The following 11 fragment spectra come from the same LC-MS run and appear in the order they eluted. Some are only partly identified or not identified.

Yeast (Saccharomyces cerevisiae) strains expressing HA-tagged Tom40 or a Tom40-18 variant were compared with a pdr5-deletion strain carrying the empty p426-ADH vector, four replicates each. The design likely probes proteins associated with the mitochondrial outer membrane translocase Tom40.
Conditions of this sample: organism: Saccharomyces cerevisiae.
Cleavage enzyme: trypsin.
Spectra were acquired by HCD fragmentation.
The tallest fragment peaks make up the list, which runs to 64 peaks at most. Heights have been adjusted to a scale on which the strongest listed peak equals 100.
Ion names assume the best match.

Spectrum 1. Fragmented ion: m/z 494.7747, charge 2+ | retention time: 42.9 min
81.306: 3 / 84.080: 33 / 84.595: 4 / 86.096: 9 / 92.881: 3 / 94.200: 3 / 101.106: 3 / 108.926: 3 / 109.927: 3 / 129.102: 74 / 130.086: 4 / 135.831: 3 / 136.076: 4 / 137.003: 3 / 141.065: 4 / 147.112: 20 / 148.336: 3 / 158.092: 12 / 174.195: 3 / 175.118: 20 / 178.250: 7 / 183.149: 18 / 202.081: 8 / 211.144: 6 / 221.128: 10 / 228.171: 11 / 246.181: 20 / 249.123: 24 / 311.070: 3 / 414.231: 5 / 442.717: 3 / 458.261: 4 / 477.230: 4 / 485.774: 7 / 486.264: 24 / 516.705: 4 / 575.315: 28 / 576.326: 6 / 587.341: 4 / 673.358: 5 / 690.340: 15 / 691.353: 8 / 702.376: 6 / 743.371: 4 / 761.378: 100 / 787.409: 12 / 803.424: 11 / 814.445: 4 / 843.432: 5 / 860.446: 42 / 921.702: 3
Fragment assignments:
175.118  y1
575.315  y5
690.340  y6
761.378  y7
860.446  y8
228.171  b2
414.231  b4
158.092  y1-NH3
743.371  y7-H2O
211.144  b2-NH3
101.106  a1
485.774  parent-H2O++
486.264  parent-NH3++
84.080  immonium K-NH3
86.096  immonium L/I
Interpretation: KVADGTLER, almost certain
Measured neutral mass: 987.535 Da

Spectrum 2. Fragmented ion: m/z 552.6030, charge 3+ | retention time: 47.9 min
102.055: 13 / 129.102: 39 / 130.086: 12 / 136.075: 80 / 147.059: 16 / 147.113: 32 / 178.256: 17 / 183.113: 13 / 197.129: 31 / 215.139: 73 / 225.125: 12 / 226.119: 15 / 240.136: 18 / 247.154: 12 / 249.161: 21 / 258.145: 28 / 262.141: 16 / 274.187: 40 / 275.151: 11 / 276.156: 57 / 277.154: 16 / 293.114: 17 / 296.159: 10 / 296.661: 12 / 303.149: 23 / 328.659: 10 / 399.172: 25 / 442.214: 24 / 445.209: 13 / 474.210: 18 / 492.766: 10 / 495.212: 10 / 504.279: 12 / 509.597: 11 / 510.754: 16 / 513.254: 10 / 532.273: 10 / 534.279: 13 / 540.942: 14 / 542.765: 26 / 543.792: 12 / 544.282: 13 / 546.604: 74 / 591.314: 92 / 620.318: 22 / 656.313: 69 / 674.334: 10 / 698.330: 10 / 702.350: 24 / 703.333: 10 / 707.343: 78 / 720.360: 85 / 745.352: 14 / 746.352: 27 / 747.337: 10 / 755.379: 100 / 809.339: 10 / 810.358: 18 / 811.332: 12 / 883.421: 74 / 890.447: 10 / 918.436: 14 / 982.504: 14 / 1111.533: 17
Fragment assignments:
147.113  y1
262.141  y2
504.279  y4
591.314  y5
296.159  y5++
720.360  y6
883.421  y7
442.214  y7++
1111.533  y9
620.318  y10++
707.343  y11++
129.102  y1-H2O
130.086  y1-NH3
702.350  y6-H2O
703.333  y6-NH3
698.330  y11-H2O++
225.125  b2-H2O
399.172  b3-H2O
656.313  b5-H2O
328.659  b5-H2O++
755.379  b6-H2O
918.436  b7-H2O
746.352  b12-H2O++
102.055  a1
215.139  a2
546.604  parent-H2O+++
240.136  internal KE-H2O
258.145  internal KE
293.114  internal YE
303.149  internal C[+71.0371]K
445.209  internal SNKD
136.075  immonium Y
Interpretation: EIC[+71.0371]KEVYESNKDK, highly likely
Measured neutral mass: 1654.787 Da

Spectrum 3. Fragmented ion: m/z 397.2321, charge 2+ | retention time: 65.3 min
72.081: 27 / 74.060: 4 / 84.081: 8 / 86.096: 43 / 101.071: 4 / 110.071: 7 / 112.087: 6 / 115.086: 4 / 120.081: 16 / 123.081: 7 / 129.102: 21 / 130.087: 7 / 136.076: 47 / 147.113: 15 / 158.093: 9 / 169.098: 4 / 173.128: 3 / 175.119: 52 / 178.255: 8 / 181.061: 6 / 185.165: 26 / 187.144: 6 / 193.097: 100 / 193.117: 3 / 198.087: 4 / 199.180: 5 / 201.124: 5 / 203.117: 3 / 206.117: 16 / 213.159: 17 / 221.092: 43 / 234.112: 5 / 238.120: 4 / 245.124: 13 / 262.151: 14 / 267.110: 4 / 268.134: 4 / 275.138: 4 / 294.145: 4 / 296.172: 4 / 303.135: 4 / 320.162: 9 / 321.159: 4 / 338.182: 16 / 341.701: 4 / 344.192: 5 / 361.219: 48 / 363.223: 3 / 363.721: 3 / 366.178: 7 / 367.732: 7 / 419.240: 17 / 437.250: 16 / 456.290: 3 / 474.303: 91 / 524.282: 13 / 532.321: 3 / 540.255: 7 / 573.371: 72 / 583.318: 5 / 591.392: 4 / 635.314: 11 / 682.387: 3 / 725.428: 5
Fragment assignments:
175.119  y1
262.151  y2
361.219  y3
474.303  y4
573.371  y5
221.092  b2
320.162  b3
158.093  y1-NH3
245.124  y2-NH3
344.192  y3-NH3
456.290  y4-H2O
193.097  a2
185.165  internal VL-CO
213.159  internal VL
72.081  immonium V
86.096  immonium L/I
112.087  immonium R-NH3
136.076  immonium Y
Interpretation: GYVLVSR, almost certain
Measured neutral mass: 792.450 Da

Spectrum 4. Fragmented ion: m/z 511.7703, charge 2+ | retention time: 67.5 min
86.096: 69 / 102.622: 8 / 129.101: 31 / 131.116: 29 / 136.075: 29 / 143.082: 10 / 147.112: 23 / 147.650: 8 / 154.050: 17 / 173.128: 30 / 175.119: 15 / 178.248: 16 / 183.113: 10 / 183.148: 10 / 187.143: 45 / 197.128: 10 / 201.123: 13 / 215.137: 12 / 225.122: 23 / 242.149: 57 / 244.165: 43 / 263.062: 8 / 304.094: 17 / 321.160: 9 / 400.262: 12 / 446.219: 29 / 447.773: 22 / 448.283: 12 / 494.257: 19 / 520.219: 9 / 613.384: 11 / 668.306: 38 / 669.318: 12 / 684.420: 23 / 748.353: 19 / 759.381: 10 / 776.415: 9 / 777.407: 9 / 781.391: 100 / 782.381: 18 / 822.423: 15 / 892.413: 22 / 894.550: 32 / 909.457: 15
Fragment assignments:
147.112  y1
244.165  y2
494.257  y4
668.306  y5
781.391  y6
909.457  y7
242.149  b2
129.101  y1-H2O
892.413  y7-NH3
446.219  y7-H2O++
225.122  b2-NH3
86.096  immonium L/I
136.075  immonium Y
Interpretation: LQIC[+71.0371]SYPK, highly likely
Measured neutral mass: 1021.526 Da

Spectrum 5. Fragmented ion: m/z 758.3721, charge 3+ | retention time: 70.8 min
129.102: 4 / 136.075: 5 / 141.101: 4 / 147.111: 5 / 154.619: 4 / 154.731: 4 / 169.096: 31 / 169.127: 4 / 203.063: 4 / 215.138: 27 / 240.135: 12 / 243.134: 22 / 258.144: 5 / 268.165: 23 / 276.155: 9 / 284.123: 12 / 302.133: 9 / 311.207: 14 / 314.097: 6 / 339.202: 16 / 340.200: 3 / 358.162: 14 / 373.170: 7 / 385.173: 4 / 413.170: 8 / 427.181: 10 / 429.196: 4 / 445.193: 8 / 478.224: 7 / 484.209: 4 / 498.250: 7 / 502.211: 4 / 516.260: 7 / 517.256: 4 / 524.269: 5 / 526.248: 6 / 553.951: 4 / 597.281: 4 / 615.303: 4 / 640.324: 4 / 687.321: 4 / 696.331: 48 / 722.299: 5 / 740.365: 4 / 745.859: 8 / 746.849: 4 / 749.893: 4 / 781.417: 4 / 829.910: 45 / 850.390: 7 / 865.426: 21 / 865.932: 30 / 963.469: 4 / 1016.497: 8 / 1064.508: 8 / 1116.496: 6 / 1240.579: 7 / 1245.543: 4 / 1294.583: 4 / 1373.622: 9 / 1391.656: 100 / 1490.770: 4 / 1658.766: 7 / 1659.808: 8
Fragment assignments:
147.111  y1
276.155  y2
850.390  y7
963.469  y8
1064.508  y9
597.281  y10++
1294.583  y11
1391.656  y12
696.331  y12++
745.859  y13++
829.910  y15++
865.426  y16++
243.134  b2
358.162  b3
445.193  b4
615.303  b6
129.102  y1-H2O
258.144  y2-H2O
373.170  y3-H2O
687.321  y12-H2O++
427.181  b4-H2O
526.248  b5-H2O
215.138  a2
141.101  internal AP-CO
169.096  internal AP
240.135  internal APA
268.165  internal VAP
284.123  internal DSV-H2O
302.133  internal DSV
339.202  internal VAPA
429.196  internal PTET
865.932  y16++ isotope
Interpretation: LEDSVAPAVPTETIKEDSDEK, almost certain
Measured neutral mass: 2272.094 Da

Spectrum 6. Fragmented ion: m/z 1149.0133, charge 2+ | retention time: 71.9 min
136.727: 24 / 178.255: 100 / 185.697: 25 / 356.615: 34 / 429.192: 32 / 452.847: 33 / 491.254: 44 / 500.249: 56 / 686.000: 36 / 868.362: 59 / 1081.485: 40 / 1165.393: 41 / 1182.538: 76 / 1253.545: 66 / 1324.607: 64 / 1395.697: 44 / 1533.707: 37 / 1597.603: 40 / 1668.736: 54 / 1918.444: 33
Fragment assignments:
491.254  y4
868.362  y7
1081.485  y10
1182.538  y11
1253.545  y12
1324.607  y13
1668.736  y17
500.249  b5
1533.707  y16-CH4SO
Interpretation: SINNAEADSAAATAAAETM[Oxidation]TQDK, highly likely
Measured neutral mass: 2296.012 Da

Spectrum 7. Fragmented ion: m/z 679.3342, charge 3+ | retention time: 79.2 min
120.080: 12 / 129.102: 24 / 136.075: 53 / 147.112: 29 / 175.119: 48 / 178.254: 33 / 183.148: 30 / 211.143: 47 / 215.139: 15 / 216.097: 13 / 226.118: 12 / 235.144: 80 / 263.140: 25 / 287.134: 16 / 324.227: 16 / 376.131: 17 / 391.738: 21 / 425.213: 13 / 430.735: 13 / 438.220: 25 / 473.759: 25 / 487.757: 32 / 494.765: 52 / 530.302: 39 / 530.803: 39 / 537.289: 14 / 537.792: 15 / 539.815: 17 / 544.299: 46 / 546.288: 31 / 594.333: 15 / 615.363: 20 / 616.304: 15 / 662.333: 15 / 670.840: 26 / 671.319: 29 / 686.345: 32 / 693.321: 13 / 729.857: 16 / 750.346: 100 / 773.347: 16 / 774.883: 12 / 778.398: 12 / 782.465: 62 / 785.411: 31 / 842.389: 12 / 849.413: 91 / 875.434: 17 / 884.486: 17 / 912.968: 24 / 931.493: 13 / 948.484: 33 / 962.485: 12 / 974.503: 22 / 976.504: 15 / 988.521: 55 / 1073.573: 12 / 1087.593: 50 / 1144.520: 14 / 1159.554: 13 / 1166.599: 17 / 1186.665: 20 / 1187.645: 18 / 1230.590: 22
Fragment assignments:
175.119  y1
782.465  y6
391.738  y6++
1159.554  y9
1230.590  y10
263.140  b2
1166.599  y10-CH4SO
671.319  y11-NH3++
235.144  a2
120.080  immonium F
136.075  immonium Y
Interpretation: YVTTNVQAM[Oxidation]DDPHFILR, highly likely
Measured neutral mass: 2034.981 Da

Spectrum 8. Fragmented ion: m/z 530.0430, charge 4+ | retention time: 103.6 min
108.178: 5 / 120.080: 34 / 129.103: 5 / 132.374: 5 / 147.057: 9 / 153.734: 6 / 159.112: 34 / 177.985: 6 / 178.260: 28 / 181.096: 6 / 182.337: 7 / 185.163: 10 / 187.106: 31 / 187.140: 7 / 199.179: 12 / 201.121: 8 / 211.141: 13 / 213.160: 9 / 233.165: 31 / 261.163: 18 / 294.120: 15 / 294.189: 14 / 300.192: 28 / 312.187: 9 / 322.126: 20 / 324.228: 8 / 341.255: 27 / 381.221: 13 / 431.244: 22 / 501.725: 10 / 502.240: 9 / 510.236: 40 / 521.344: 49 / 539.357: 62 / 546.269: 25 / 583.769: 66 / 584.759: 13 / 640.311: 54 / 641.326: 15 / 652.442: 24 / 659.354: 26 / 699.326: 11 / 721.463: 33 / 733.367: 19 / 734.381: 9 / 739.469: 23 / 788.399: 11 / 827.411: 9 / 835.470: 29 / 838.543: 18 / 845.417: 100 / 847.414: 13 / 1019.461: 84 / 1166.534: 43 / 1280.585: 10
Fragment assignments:
431.244  y3
546.269  y4
659.354  y5
788.399  y6
845.417  y7
1019.461  y8
510.236  y8++
1166.534  y9
583.769  y9++
640.311  y10++
733.367  y12++
341.255  b3
539.357  b5
652.442  b6
739.469  b7
838.543  b8
129.103  y1-H2O
827.411  y7-H2O
501.725  y8-NH3++
211.141  b2-NH3
324.228  b3-NH3
521.344  b5-H2O
721.463  b7-H2O
159.112  internal SV-CO
185.163  internal VL-CO
187.106  internal SV
213.160  internal VL
233.165  internal LF-CO
261.163  internal LF
300.192  internal LSV
322.126  internal FC[+71.0371]
120.080  immonium F
Interpretation: KVLPTLSVLFC[+71.0371]GEIDHFK, highly likely
Measured neutral mass: 2116.143 Da

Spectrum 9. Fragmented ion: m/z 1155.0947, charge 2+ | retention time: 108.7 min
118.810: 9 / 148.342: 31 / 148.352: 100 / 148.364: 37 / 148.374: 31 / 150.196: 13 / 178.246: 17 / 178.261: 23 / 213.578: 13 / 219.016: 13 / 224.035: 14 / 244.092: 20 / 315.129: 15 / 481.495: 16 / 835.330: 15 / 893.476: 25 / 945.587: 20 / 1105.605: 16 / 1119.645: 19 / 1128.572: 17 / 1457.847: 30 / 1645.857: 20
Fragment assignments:
945.587  y8
1457.847  y13
244.092  b2
315.129  b3
835.330  b7-NH3
Interpretation: DQANEFFTSLPNPQLSLIFK, about even
Measured neutral mass: 2308.175 Da

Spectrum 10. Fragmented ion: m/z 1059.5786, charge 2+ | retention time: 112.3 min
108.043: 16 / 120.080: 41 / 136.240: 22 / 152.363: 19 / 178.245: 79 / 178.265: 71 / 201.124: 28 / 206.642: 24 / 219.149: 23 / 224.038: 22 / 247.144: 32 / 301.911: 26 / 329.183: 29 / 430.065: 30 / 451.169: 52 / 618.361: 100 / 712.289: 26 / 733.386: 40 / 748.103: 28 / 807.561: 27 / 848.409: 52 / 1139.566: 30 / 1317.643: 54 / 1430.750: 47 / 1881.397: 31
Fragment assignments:
618.361  y5
733.386  y6
848.409  y7
1430.750  y12
247.144  b2
219.149  a2
201.124  internal SL
329.183  internal SLQ
120.080  immonium F
Interpretation: FVSLQLIQDLLDDPVFQK, highly likely
Measured neutral mass: 2117.143 Da

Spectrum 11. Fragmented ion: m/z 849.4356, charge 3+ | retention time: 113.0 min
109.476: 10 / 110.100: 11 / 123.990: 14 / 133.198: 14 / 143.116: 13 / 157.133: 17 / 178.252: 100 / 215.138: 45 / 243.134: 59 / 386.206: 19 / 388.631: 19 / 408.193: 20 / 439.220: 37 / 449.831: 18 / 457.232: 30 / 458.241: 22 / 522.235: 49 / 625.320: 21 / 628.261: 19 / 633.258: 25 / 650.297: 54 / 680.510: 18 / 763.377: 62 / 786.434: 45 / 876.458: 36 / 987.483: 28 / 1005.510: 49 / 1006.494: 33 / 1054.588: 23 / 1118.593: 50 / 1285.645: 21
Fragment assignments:
408.193  y3
522.235  y4
650.297  y5
763.377  y6
876.458  y7
1005.510  y8
1118.593  y9
243.134  b2
457.232  b4
458.241  y4-CH4SO
633.258  y5-NH3
987.483  y8-H2O
1054.588  y9-CH4SO
439.220  b4-H2O
625.320  b6-H2O
215.138  a2
Interpretation: ELVDVSVEDLSEIIELIQNM[Oxidation]NK, highly likely
Measured neutral mass: 2545.285 Da